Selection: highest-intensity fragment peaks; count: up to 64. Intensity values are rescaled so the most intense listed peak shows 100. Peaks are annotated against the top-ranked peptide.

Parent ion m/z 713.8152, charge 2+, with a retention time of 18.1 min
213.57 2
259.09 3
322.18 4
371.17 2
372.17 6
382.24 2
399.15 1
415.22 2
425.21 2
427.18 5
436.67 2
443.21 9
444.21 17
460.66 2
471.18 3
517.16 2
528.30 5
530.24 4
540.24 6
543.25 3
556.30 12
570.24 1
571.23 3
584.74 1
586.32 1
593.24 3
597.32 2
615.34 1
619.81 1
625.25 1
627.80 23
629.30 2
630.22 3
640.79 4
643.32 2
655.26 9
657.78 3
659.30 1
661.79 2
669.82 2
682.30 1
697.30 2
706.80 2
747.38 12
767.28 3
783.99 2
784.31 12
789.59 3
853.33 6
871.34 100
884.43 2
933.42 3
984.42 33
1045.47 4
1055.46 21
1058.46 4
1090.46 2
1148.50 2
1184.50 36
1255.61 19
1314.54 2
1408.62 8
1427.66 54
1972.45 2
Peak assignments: 259.09: EE internal | 372.17: b3 | 415.22: a4 | 425.21: y3 | 443.21: b4 | 528.30: a5 | 540.24: y4 | 556.30: b5 | 643.32: b6 | 655.26: y5 | 767.28: y6-NH3 | 784.31: y6 | 853.33: y7-H2O | 871.34: y7 | 984.42: y8 | 1055.46: y9 | 1184.50: y10
Peptide: LEEAISEDDSYR (99%)
Calculated mass: 1425.6260 Da | Mass error: -7.1 ppm | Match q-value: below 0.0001 | Organism: Periconia digitata

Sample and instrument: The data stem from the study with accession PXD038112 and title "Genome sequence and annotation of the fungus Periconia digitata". The sample originates from Periconia digitata. Recorded for this sample: strain: Y3 (CNCM I-4278); material: mycelium. The proteins were cleaved with trypsin. These spectra were measured on timsTOF Pro.